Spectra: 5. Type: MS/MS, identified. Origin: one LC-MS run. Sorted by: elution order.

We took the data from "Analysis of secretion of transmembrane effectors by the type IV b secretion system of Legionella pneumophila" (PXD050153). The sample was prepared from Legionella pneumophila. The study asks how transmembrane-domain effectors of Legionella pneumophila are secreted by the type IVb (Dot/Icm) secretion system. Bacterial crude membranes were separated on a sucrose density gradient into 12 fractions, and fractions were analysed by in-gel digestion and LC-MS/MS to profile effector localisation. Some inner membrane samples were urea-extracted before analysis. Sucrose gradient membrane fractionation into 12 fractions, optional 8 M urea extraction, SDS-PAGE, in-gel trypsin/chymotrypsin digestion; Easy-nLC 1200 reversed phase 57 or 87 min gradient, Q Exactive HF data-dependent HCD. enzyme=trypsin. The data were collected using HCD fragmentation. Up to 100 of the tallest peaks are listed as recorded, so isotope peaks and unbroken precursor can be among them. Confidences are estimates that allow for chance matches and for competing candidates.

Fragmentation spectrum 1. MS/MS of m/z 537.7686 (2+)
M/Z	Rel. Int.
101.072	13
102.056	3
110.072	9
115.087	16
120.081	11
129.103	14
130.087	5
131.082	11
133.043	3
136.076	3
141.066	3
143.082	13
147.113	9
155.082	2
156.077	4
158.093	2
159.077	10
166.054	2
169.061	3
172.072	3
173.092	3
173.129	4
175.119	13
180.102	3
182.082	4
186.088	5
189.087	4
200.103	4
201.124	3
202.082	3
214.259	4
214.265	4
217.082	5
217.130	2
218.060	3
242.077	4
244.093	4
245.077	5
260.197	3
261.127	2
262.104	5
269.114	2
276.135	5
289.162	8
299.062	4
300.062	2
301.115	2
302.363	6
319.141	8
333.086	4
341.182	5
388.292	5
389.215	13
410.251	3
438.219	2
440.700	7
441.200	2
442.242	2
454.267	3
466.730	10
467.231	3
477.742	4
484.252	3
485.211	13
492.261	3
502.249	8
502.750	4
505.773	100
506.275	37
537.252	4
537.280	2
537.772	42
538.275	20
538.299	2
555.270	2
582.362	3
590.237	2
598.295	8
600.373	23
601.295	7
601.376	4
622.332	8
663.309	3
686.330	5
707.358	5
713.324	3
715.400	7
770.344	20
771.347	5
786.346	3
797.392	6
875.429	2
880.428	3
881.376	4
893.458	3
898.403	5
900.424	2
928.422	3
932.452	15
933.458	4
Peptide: AAGC(+57.02)DPDKLK
Estimated confidence: 0.99
Precursor error: +4.7 ppm | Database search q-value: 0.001
Annotation:
147.113 → y_1+
260.197 → y_2+
388.292 → y_3+
600.373 → y_5+
715.400 → y_6+
875.429 → y_7+
438.219 → y_7++
932.452 → y_8+
466.730 → y_8++
502.249 → y_9++
143.082 → b_2+
200.103 → b_3+
928.422 → b_9+
129.103 → y_1-H2O+
130.087 → y_1-NH3+
582.362 → y_5-H2O+
115.087 → a_2+
900.424 → a_9+
333.086 → int GC(+57.02)D
341.182 → int PDK
454.267 → int PDKL
133.043 → imm(C(cam))
467.231 → y_8++ iso1
502.750 → y_9++ iso1
601.376 → y_5+ iso1
933.458 → y_8+ iso1

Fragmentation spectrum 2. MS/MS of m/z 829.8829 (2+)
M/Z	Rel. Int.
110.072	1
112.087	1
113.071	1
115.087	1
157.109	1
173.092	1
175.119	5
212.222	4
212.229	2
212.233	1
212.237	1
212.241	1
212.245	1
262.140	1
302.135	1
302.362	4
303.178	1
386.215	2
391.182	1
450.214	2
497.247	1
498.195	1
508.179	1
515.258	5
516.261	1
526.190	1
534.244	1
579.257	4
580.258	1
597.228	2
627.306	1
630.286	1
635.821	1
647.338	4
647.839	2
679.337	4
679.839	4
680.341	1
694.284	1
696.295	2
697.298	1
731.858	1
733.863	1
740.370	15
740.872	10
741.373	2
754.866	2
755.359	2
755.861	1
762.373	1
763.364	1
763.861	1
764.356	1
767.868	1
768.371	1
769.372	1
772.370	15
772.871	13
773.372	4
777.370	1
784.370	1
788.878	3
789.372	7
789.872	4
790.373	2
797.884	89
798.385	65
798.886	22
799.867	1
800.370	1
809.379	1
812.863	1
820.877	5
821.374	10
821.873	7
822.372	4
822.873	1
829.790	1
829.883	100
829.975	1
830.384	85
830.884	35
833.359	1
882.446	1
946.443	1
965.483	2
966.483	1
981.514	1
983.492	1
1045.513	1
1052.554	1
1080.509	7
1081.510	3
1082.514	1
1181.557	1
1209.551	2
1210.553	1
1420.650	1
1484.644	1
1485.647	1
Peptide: DGESHAVIRDEM(+15.99)QR
Estimated confidence: 0.99
Precursor error: +2.1 ppm | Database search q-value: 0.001
Annotation:
175.119 → y_1+
303.178 → y_2+
450.214 → y_3+
579.257 → y_4+
694.284 → y_5+
635.821 → y_10++
679.337 → y_11++
772.370 → y_13++
526.190 → b_5+
597.228 → b_6+
696.295 → b_7+
809.379 → b_8+
965.483 → b_9+
1080.509 → b_10+
1209.551 → b_11+
1484.644 → b_13+
157.109 → y_1-H2O+
386.215 → y_3-CH4SO+
515.258 → y_4-CH4SO+
630.286 → y_5-CH4SO+
833.359 → y_6-NH3+
946.443 → y_7-NH3+
1045.513 → y_8-NH3+
627.306 → y_10-NH3++
647.338 → y_11-CH4SO++
740.370 → y_13-CH4SO++
763.364 → y_13-H2O++
508.179 → b_5-H2O+
1420.650 → b_13-CH4SO+
498.195 → a_5+
1181.557 → a_11+
797.884 → precursor-CH4SO++
820.877 → precursor-H2O++
821.374 → precursor-NH3++
829.883 → precursor++
110.072 → imm(H)
112.087 → imm(R-NH3)
516.261 → y_4-CH4SO+ iso1
580.258 → y_4+ iso1
647.839 → y_11-CH4SO++ iso1
679.839 → y_11++ iso1
680.341 → y_11++ iso2
697.298 → b_7+ iso1
740.872 → y_13-CH4SO++ iso1
741.373 → y_13-CH4SO++ iso2
763.861 → y_13-H2O++ iso1
764.356 → y_13-H2O++ iso2
772.871 → y_13++ iso1
773.372 → y_13++ iso2
798.385 → precursor-CH4SO++ iso1
798.886 → precursor-CH4SO++ iso2
821.873 → precursor-NH3++ iso1
822.372 → precursor-NH3++ iso2
822.873 → precursor-NH3++ iso3
830.384 → precursor++ iso1
830.884 → precursor++ iso2
966.483 → b_9+ iso1
1081.510 → b_10+ iso1
1082.514 → b_10+ iso2
1210.553 → b_11+ iso1
1485.647 → b_13+ iso1

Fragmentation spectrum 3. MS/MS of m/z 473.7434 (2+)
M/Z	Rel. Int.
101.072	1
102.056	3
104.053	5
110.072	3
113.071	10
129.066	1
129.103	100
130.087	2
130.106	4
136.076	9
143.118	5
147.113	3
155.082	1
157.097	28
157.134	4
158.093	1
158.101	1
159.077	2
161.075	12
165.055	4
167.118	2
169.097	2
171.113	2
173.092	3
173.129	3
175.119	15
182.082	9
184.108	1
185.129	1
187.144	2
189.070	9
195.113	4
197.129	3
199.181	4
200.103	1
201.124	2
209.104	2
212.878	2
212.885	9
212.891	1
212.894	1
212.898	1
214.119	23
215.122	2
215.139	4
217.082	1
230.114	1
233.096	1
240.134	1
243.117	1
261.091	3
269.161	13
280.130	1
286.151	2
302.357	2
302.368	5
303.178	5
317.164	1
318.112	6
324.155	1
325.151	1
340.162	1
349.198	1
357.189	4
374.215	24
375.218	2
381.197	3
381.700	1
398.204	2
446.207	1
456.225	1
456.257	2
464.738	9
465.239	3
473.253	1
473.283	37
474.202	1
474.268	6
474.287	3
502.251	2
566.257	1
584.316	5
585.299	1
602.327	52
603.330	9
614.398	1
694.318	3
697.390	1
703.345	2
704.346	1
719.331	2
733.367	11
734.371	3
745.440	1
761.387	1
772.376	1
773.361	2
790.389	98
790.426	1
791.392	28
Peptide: GVGMEVAQR
Estimated confidence: 0.99
Precursor error: +2.2 ppm | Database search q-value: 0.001
Annotation:
175.119 → y_1+
303.178 → y_2+
374.215 → y_3+
602.327 → y_5+
733.367 → y_6+
790.389 → y_7+
157.097 → b_2+
214.119 → b_3+
158.093 → y_1-NH3+
286.151 → y_2-NH3+
357.189 → y_3-NH3+
456.257 → y_4-NH3+
584.316 → y_5-H2O+
585.299 → y_5-NH3+
773.361 → y_7-NH3+
129.103 → a_2+
464.738 → precursor-H2O++
143.118 → int VA-CO
161.075 → int GM-CO
171.113 → int VA
189.070 → int GM
200.103 → int AQ
233.096 → int ME-CO
261.091 → int ME
318.112 → int GME
101.072 → imm(Q)
102.056 → imm(E)
104.053 → imm(M)
130.106 → a_2+ iso1
158.101 → b_2+ iso1
215.122 → b_3+ iso1
375.218 → y_3+ iso1
465.239 → precursor-H2O++ iso1
603.330 → y_5+ iso1
734.371 → y_6+ iso1
791.392 → y_7+ iso1

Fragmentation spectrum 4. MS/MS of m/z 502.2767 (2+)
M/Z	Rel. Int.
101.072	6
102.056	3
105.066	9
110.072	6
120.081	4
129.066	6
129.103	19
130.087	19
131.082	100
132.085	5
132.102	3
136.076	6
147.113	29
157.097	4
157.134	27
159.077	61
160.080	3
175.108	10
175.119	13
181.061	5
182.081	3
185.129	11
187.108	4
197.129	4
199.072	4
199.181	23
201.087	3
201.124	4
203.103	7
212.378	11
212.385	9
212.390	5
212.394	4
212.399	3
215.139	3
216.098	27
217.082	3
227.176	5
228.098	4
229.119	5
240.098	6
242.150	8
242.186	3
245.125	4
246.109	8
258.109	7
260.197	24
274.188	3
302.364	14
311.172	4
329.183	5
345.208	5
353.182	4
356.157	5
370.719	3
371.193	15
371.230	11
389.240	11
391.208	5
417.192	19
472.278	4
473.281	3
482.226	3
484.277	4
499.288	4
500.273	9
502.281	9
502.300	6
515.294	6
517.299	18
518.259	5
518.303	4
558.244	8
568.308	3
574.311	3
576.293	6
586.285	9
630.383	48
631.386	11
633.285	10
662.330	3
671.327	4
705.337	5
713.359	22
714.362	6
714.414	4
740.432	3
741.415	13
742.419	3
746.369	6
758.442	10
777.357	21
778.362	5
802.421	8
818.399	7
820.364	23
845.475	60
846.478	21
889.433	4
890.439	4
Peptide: SASQLQEIK
Estimated confidence: 0.99
Precursor error: +4.3 ppm | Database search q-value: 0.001
Annotation:
147.113 → y_1+
260.197 → y_2+
389.240 → y_3+
517.299 → y_4+
630.383 → y_5+
758.442 → y_6+
845.475 → y_7+
159.077 → b_2+
246.109 → b_3+
129.103 → y_1-H2O+
130.087 → y_1-NH3+
242.186 → y_2-H2O+
371.230 → y_3-H2O+
499.288 → y_4-H2O+
500.273 → y_4-NH3+
740.432 → y_6-H2O+
741.415 → y_6-NH3+
370.719 → y_6-H2O++
228.098 → b_3-H2O+
356.157 → b_4-H2O+
131.082 → a_2+
216.098 → int SQ
240.098 → int QE-H2O
242.150 → int QL
258.109 → int QE
311.172 → int SQL-H2O
329.183 → int SQL
353.182 → int LQE-H2O
371.193 → int LQE
484.277 → int LQEI
101.072 → imm(Q)
102.056 → imm(E)
132.085 → a_2+ iso1
160.080 → b_2+ iso1
518.303 → y_4+ iso1
631.386 → y_5+ iso1
742.419 → y_6-NH3+ iso1
846.478 → y_7+ iso1

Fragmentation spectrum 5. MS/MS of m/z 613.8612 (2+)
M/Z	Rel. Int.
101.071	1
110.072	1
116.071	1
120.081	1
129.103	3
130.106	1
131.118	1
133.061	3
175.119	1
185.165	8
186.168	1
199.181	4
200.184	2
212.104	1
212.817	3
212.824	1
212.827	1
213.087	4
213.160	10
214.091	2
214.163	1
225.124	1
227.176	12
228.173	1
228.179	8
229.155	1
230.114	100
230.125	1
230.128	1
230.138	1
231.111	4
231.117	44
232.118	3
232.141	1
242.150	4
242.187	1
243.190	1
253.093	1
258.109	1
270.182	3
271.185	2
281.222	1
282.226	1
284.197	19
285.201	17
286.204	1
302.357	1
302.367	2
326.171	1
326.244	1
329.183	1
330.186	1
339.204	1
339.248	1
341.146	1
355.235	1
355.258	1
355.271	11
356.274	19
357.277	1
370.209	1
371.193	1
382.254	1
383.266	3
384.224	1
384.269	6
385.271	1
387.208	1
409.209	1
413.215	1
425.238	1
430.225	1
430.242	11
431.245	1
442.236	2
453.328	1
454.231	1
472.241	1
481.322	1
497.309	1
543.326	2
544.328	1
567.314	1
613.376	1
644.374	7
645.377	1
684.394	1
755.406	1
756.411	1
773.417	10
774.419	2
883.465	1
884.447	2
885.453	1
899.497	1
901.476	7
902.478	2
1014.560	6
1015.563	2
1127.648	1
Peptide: VLLQETIPTGR
Estimated confidence: 0.99
Precursor error: +3.9 ppm | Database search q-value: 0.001
Annotation:
175.119 → y_1+
232.141 → y_2+
430.242 → y_4+
543.326 → y_5+
644.374 → y_6+
773.417 → y_7+
387.208 → y_7++
901.476 → y_8+
1014.560 → y_9+
1127.648 → y_10+
213.160 → b_2+
326.244 → b_3+
684.394 → b_6+
413.215 → y_4-NH3+
755.406 → y_7-H2O+
883.465 → y_8-H2O+
884.447 → y_8-NH3+
442.236 → y_8-H2O++
185.165 → a_2+
355.235 → int LLQ
371.193 → int LQE
472.241 → int LQET
101.071 → imm(Q)
186.168 → a_2+ iso1
214.163 → b_2+ iso1
431.245 → y_4+ iso1
544.328 → y_5+ iso1
645.377 → y_6+ iso1
756.411 → y_7-H2O+ iso1
774.419 → y_7+ iso1
885.453 → y_8-NH3+ iso1
902.478 → y_8+ iso1
1015.563 → y_9+ iso1